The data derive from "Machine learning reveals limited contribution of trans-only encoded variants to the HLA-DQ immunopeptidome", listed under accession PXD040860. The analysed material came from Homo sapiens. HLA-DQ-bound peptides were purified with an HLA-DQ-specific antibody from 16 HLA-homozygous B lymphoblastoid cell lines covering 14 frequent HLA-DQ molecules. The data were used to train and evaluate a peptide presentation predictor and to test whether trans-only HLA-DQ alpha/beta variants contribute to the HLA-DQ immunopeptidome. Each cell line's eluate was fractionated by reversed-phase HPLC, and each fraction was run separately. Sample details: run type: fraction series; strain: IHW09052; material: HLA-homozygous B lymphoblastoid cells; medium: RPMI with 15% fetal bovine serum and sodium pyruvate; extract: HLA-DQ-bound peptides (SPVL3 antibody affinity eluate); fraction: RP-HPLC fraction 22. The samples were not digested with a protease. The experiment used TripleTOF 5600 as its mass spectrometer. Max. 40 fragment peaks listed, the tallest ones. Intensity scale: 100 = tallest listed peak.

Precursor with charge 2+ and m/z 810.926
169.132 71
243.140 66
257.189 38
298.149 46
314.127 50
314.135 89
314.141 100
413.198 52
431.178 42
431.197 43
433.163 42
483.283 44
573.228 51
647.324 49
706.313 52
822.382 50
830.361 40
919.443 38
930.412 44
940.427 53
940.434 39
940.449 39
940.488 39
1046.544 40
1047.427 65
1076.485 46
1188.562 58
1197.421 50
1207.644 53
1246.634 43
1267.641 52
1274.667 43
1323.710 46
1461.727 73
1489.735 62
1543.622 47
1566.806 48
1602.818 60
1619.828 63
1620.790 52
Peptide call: VPTDFSSAKIEVSQL
How sure: good, 90%
Modified residues: none | Formula: C72H117N17O25 | Theoretical neutral mass: 1619.8407 Da | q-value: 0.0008 | Neutral mass: 1619.837 Da | Order taken from the database: V1-D4, F5-I10, E11-V12, S13-Q14
Ions assigned:
169.132 71 a2
243.140 66 none
257.189 38 none
298.149 46 none
314.127 50 none
314.135 89 none
314.141 100 none
413.198 52 b4
431.178 42 none
431.197 43 none
433.163 42 none
483.283 44 none
573.228 51 none
647.324 49 none
706.313 52 none
822.382 50 none
830.361 40 none
919.443 38 none
930.412 44 none
940.427 53 none
940.434 39 none
940.449 39 none
940.488 39 none
1046.544 40 b10
1047.427 65 none
1076.485 46 none
1188.562 58 none
1197.421 50 none
1207.644 53 none
1246.634 43 none
1267.641 52 none
1274.667 43 b12
1323.710 46 none
1461.727 73 none
1489.735 62 b14
1543.622 47 none
1566.806 48 none
1602.818 60 none
1619.828 63 none
1620.790 52 none